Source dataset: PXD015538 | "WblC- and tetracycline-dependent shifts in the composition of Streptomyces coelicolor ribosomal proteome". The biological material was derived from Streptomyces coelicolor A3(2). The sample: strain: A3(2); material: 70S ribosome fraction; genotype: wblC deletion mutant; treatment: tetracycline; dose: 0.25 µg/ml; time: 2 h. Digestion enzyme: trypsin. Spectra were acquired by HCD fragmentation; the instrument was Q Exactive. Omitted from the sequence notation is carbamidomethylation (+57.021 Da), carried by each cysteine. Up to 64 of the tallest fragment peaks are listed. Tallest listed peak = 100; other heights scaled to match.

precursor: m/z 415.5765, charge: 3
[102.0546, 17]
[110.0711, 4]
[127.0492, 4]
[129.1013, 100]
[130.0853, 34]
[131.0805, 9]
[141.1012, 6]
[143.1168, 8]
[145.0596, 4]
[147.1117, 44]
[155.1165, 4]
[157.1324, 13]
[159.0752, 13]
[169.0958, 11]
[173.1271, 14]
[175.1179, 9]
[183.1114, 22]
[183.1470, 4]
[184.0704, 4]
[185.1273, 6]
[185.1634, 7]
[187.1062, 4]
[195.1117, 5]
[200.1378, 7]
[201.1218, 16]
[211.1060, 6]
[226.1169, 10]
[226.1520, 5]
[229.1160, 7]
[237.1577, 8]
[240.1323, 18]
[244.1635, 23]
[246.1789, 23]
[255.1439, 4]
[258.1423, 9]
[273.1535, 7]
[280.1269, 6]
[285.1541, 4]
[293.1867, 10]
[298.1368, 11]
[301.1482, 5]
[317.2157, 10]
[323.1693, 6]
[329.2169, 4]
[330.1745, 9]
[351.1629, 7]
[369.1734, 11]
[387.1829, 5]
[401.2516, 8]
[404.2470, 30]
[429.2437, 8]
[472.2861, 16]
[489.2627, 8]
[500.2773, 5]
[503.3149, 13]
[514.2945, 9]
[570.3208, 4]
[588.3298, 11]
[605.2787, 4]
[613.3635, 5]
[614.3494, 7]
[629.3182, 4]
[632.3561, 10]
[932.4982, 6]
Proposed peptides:
1. IAKGSGVEVSAVK [99%]
Modifications: none
Formula: C54H97N15O18
Mass error: -4.8 ppm
Intensity explained: 53%
Cleavages seen: 9 of 12
Source protein: Signal recognition particle protein (ffh, O69874)
Location: 439-451
Order not shown by the fragments: I1-A2, G4-G6
Matched peaks: {"E immonium": 102.0546, "y1-18": 129.1013, "y1-17": 130.0853, "y1": 147.1117, "a2": 157.1324, "b2": 185.1273, "int(VSA-18)": 240.1323, "y2": 246.1789, "int(KGS-18)": 255.1439, "int(VSA)": 258.1423, "int(KGS)": 273.1535, "int(GSGV)": 301.1482, "y3": 317.2157, "int(KGSG)": 330.1745, "int(EVSA)": 387.1829, "y4": 404.2470, "b11(2+)": 500.2773, "y5": 503.3149, "b6": 514.2945, "b7": 613.3635, "y6-18": 614.3494, "y6": 632.3561, "y10": 932.4982}